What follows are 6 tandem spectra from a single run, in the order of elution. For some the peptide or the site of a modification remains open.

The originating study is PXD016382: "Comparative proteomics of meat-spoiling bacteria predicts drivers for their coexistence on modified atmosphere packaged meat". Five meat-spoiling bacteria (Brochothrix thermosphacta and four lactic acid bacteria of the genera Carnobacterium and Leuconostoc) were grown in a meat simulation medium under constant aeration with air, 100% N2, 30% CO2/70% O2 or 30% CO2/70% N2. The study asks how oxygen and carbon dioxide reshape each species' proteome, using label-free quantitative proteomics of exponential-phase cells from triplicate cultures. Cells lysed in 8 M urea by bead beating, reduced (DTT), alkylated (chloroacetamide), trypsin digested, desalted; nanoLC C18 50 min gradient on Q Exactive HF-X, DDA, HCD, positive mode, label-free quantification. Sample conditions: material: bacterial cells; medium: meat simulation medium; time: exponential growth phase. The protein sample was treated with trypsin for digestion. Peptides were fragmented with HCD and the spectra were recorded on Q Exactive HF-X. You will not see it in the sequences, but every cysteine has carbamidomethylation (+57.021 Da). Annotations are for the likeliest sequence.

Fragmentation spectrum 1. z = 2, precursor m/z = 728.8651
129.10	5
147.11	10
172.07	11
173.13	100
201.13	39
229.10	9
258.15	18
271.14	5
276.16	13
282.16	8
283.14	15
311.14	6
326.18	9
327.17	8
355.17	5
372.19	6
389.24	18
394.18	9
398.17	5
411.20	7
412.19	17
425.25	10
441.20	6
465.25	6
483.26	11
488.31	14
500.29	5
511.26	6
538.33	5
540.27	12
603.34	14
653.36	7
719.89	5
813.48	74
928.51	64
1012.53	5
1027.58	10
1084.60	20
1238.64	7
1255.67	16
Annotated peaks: 173.13 [a2] | 201.13 [b2] | 258.15 [b3] | 389.24 [y3] | 412.19 [b5] | 488.31 [y4] | 603.34 [y5] | 276.16 [y2] | 483.26 [a6] | 147.11 [y1] | 394.18 [b5-H2O] | 327.17 [a4] | 511.26 [b6] | 311.14 [internal GN(-nh3)GV] | 129.10 [y1-H2O] | 355.17 [b4]
Likeliest peptide: SLGN(-nh3)GVDPMDVIEK
Conf.: moderate, 65%
Next best: none

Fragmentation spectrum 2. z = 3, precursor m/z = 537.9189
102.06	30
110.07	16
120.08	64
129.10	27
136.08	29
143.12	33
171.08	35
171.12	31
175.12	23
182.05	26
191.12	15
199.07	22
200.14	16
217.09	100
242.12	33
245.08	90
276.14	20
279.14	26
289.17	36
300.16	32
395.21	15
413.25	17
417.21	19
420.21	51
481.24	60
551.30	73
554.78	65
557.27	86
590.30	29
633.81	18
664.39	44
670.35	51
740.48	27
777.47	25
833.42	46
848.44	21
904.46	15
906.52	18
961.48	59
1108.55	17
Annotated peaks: 217.09 [a2] | 245.08 [b2] | 557.27 [y5] | 554.78 [y10++] | 120.08 [imm(F)] | 481.24 [y9++] | 961.48 [y9] | 670.35 [y6] | 420.21 [y4] | 833.42 [y7] | 289.17 [y3] | 102.06 [a1] | 136.08 [imm(Y)] | 590.30 [y11++] | 279.14 [y5++] | 175.12 [y1] | 276.14 [internal AFG] | 417.21 [y7++] | 1108.55 [y10] | 110.07 [imm(H)] | 904.46 [y8]
Likeliest peptide: EDN(deam)AAFGAYLHMGGR selected as M+2
Conf.: moderate, 70%
Next best: EDNAAFGAYLHMGGR selected as M+3 (very low, 15%)
Protein's organism: Carnobacterium divergens

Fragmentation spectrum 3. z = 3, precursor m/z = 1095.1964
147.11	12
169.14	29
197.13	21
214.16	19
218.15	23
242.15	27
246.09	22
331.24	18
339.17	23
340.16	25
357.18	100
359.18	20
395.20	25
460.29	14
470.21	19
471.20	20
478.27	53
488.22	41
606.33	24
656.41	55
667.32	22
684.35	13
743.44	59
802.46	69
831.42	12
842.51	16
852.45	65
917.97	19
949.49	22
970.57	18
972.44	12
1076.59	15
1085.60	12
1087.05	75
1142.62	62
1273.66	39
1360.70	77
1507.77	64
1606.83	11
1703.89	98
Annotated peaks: 802.46 [y8] | 478.27 [y4] | 606.33 [y6] | 246.09 [b2] | 949.49 [y9] | 359.18 [b3] | 972.44 [b18++] | 147.11 [y1]
Likeliest peptide: MNIINGGSHADNSIDFQEFMIM(ox)PVGAPSFK
Conf.: high, 85%
Next best: none
Cleavages seen: 8 of 29 | Protein's organism: Brochothrix thermosphacta | Specificity: one end was not made by the enzyme

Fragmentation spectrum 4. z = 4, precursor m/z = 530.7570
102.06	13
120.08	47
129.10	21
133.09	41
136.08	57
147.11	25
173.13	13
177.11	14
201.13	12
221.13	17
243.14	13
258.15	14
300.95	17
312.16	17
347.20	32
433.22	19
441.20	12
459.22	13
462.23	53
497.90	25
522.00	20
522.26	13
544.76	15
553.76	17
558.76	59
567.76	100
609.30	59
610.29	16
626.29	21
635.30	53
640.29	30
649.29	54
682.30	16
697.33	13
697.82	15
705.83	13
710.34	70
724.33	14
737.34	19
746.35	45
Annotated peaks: 710.34 [y6] | 609.30 [y5] | 136.08 [imm(Y)] | 462.23 [y4] | 120.08 [imm(F)] | 746.35 [y13++] | 347.20 [y3] | 147.11 [y1] | 129.10 [y1-H2O] | 737.34 [y13-H2O++] | 312.16 [b3-H2O] | 697.82 [y12++] | 258.15 [y2-H2O] | 173.13 [internal SL-CO] | 102.06 [a1] | 243.14 [internal LE] | 459.22 [b4] | 441.20 [b4-H2O] | 201.13 [internal SL]
Likeliest peptide: ESLEVAPAVAEYLTFDAEK + a calcium ion in place of two protons (+37.947 Da) (site open)
Conf.: low, 40%
Next best: none

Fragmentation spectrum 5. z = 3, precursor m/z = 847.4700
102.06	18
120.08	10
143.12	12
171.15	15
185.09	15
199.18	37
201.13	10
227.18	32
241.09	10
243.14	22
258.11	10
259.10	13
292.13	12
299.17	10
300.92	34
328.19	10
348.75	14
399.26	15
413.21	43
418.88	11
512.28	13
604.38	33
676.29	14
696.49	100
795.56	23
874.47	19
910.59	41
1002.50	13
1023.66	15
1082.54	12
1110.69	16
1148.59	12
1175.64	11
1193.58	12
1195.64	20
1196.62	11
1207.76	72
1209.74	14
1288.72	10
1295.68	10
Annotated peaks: 696.49 [y6] | 1207.76 [y11] | 413.21 [internal PSLD] | 910.59 [y8] | 199.18 [a2] | 604.38 [y11++] | 227.18 [b2] | 795.56 [y7] | 102.06 [imm(E)] | 1110.69 [y10] | 185.09 [internal PS] | 1023.66 [y9] | 348.75 [y6++] | 512.28 [internal PSLDV] | 1002.50 [b10] | 259.10 [internal EE] | 201.13 [internal SL] | 241.09 [internal EE-H2O] | 328.19 [internal LDV] | 258.11 [internal QE]
Likeliest peptide: LIMTDSGGVQEEAPSLDVPVLVLR selected as M+2
Conf.: high, 90%
Next best: none
Cleavages seen: 8 of 23

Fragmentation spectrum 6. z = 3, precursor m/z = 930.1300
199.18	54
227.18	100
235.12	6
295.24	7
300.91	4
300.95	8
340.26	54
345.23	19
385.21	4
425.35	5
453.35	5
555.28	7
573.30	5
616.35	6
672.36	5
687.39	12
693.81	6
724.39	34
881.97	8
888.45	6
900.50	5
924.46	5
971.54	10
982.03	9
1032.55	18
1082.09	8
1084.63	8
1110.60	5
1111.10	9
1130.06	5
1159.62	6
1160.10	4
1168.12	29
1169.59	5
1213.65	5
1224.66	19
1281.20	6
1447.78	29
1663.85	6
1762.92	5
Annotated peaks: no assignments
Likeliest peptide: unknown